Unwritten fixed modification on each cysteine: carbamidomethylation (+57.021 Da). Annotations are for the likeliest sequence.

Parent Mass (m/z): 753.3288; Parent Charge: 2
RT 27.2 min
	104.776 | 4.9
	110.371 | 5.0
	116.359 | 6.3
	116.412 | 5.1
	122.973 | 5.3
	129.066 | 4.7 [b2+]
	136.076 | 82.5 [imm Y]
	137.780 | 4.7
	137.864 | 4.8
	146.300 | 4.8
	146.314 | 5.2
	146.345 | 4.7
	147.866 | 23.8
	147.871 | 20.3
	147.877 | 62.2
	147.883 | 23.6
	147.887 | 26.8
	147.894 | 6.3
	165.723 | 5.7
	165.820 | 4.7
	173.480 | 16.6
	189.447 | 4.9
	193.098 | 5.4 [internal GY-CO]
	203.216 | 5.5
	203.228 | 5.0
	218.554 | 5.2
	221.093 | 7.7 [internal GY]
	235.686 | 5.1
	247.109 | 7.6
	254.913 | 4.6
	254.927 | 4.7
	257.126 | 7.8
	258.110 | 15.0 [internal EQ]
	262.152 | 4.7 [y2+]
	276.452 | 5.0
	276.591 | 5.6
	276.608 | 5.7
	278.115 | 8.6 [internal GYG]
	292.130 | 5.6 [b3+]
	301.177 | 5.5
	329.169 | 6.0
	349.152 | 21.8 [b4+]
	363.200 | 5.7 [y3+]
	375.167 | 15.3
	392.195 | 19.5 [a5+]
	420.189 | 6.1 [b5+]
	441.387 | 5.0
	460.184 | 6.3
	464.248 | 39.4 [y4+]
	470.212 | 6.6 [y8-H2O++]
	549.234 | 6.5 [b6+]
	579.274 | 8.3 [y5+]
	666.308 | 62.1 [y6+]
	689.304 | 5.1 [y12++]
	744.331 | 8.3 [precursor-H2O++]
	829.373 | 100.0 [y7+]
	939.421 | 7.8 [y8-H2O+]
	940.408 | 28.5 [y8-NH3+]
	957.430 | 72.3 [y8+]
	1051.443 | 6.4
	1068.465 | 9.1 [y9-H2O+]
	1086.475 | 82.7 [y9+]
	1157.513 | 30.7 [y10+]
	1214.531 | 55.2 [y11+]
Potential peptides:
- AGYGAEQYSDTTSR (confidence 99%)
Modified residues: none; Monoisotopic mass: 1504.6430 Da; Error: +0.0 ppm; Share of listed intensity explained: 67%; Backbone bonds with an ion: 11 of 13; Protein match: Type I secretion outer membrane protein, TolC family (DVU_1013, Q72DB6); Position in protein: 81-94; Protein's organism: Nitratidesulfovibrio vulgaris; Neutral mass: 1504.643 Da; Order not shown by the fragments: A1-G2, S13-R14

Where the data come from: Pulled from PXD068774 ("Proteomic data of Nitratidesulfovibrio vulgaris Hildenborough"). This one is from Nitratidesulfovibrio vulgaris str. Hildenborough. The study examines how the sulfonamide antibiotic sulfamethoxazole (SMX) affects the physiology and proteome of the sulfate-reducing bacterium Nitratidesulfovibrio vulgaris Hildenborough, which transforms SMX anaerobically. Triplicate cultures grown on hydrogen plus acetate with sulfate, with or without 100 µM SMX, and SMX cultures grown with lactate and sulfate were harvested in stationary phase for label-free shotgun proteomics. Sample details: strain: Hildenborough DSM 644; material: whole cell pellet; treatment: no sulfamethoxazole; dose: 0 µM; medium: hydrogen, acetate, sulfate; time: day 31, late stationary phase; extract: tryptic digest of crude extract. Digestion enzyme: trypsin. Which instrument and fragmentation? Orbitrap Fusion and HCD.